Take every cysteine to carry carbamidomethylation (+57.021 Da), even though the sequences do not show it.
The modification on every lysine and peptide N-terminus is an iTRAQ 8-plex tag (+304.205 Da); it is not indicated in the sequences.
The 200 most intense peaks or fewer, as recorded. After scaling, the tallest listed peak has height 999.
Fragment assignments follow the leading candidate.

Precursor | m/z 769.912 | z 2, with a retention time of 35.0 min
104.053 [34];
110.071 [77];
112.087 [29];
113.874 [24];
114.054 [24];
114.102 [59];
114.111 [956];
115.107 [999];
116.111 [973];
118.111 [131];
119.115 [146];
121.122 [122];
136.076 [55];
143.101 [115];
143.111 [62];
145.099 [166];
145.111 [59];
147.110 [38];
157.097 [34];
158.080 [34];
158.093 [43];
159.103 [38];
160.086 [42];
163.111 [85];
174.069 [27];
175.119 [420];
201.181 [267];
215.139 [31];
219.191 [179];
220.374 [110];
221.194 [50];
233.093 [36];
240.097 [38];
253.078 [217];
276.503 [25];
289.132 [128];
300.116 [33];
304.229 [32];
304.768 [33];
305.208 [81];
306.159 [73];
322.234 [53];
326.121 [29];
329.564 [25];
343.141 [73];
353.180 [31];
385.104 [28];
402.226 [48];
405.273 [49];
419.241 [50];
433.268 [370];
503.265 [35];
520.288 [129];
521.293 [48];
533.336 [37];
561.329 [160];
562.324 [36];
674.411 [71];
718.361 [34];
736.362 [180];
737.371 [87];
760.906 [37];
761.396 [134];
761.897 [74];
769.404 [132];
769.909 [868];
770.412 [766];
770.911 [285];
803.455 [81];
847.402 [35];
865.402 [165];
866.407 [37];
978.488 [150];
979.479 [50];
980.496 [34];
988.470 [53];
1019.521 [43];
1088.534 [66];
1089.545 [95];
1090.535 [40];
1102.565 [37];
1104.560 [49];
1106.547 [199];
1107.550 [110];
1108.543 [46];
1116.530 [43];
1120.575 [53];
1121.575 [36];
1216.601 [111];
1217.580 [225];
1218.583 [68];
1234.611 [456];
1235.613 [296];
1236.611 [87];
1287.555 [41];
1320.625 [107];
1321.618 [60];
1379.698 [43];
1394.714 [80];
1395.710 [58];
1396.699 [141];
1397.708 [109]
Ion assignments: 104.053 imm. M | 112.087 imm. R-NH3 | 114.102 reporter ion | 114.111 reporter ion | 115.107 reporter ion | 116.111 reporter ion | 118.111 reporter ion | 119.115 reporter ion | 121.122 reporter ion | 158.093 y1-NH3 | 175.119 y1 | 215.139 TL internal | 289.132 y2-NH3 | 306.159 y2 | 405.273 a1 | 419.241 y3 | 433.268 b1 | 503.265 y4-NH3 | 520.288 y4 | 521.293 y4 13C | 533.336 a2 | 561.329 b2 | 674.411 b3 | 718.361 y6-H2O | 736.362 y6 | 737.371 y6 13C | 760.906 precursor-H2O++ | 761.396 precursor-NH3++ | 761.897 precursor-NH3++ 13C | 769.909 precursor++ | 770.412 precursor++ 13C | 770.911 precursor++ 13C2 | 803.455 b4 | 847.402 y7-H2O | 865.402 y7 | 866.407 y7 13C | 978.488 y8 | 1019.521 b6 | 1088.534 y9-H2O | 1102.565 b7-H2O | 1106.547 y9 | 1107.550 y9 13C | 1120.575 b7 | 1121.575 b7 13C
Top hit: QQLESETLMR
Assignment confidence: 99%
Molecular formula: C57[13C]7H111N18[15N]O22S; Cleavages seen: 8 of 9; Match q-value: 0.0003; Taxon: Penaeus vannamei; Neutral mass: 1537.809 Da

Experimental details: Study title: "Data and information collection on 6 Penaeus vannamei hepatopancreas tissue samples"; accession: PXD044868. The sample originates from Penaeus vannamei. Sample conditions: material: hepatopancreas; treatment: white spot syndrome virus infection; time: 12 h post infection. The protein sample was treated with trypsin for digestion. MS instrument: Q Exactive HF.